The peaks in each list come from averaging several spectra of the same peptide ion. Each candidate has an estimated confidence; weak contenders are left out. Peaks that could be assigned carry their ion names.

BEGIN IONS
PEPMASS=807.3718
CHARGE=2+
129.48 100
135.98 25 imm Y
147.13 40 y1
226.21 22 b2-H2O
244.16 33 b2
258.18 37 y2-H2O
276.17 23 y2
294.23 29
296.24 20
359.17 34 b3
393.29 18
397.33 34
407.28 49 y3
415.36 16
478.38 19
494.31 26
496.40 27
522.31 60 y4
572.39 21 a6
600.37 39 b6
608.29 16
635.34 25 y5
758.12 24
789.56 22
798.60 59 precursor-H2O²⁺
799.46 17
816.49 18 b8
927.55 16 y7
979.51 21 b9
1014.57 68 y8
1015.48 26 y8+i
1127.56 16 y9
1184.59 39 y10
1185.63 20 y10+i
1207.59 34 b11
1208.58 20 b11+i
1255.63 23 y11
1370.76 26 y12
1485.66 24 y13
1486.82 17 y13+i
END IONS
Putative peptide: KDDAGISEYIDMEK
Estimated probability: 99%
Alternatives: -
Modifications: none | Formula: C68H108N16O27S

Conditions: The origin of the sample is Zea mays. The peptide ions were fragmented by HCD. MS2 resolution: low (0.5 m/z tolerance).